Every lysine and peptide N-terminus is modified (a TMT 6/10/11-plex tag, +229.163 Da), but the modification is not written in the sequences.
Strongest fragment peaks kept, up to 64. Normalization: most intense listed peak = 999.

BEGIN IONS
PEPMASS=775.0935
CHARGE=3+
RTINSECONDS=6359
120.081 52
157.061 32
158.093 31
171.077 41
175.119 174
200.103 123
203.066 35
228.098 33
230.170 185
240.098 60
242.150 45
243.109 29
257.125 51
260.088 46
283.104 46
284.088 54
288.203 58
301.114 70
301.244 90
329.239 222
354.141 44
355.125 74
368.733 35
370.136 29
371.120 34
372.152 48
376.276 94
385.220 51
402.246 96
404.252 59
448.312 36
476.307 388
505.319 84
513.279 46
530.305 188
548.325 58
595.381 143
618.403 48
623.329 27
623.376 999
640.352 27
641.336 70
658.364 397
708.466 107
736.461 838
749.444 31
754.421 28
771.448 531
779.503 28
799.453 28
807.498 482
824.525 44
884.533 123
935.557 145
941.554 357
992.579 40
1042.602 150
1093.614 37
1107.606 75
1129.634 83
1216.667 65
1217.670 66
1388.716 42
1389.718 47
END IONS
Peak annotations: 175.119 (y1) | 288.203 (y2) | 402.246 (y3) | 530.305 (y4) | 658.364 (y5) | 771.448 (y6) | 884.533 (y7) | 941.554 (y8) | 1042.602 (y9) | 1129.634 (y10) | 1216.667 (y11) | 1388.716 (y13) | 329.239 (b1) | 476.307 (b2) | 623.376 (b3) | 736.461 (b4) | 807.498 (b5) | 935.557 (b6) | 992.579 (b7) | 1107.606 (b8) | 158.093 (y1-NH3) | 385.220 (y3-NH3) | 513.279 (y4-NH3) | 641.336 (y5-NH3) | 754.421 (y6-NH3) | 301.244 (a1) | 448.312 (a2) | 595.381 (a3) | 708.466 (a4) | 779.503 (a5) | 200.103 (internal AQ) | 203.066 (internal DS) | 242.150 (internal IQ) | 243.109 (internal QN) | 257.125 (internal QQ) | 260.088 (internal GDS) | 301.114 (internal QGD) | 372.152 (internal AQGD) | 120.081 (imm F) | 230.170 (intact tag) | 1217.670 (y11 iso1) | 1389.718 (y13 iso1)
Shortlist: {"VFFIAQGDSSTGIIQQNIR": "confident, 99%"}
Mods: only the fixed ones
Theoretical neutral mass: 2322.2535 Da
Error: +2.2 ppm
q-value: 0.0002
Precursor neutral mass: 2322.259 Da

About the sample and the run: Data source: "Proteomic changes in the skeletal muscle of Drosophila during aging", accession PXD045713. The sample was sourced from Drosophila melanogaster. Sample details: run type: fraction series; strain: w1118; material: thorax (skeletal muscle), male; mixed conditions: age 1 week and 8 weeks; fraction: 14. The protein sample was treated with trypsin for digestion. MS/MS on Orbitrap Fusion, fragmentation by HCD.